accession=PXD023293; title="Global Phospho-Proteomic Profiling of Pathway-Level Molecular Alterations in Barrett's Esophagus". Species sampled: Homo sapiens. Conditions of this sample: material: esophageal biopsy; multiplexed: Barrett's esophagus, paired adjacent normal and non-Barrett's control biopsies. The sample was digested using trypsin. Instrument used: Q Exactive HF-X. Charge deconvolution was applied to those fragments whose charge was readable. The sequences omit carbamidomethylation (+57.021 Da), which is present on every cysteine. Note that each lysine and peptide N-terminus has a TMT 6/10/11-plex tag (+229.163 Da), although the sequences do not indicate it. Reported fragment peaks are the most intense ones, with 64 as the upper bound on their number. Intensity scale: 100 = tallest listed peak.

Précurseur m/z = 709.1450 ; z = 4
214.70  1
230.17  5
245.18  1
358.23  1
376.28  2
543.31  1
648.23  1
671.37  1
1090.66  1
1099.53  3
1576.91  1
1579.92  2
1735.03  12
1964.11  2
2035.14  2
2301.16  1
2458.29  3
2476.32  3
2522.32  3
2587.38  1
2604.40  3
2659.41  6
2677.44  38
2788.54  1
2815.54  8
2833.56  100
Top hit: QGQQQAGGDGKTEQKGGDK
Conf.: 0.90
PTMs: only the fixed ones
Explained intensity: 67%
Backbone bonds with an ion: 8 of 18
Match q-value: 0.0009
Protein: Isoform 2 of Heterogeneous nuclear ribonucleoprotein U (HNRNPU, Q00839-2)
Species: Homo sapiens
Measured neutral mass: 2832.551 Da
Stretches of unproven order: G2-Q3, G7-D9, G10-E13, Q14-D18
Fragment matches:
230.17 → whole tag
358.23 → b1
376.28 → y1
543.31 → b3
671.37 → b4
1090.66 → y6
1099.53 → b9
1735.03 → y10
1964.11 → y13
2035.14 → y14
2458.29 → b18
2476.32 → y18
2833.56 → parent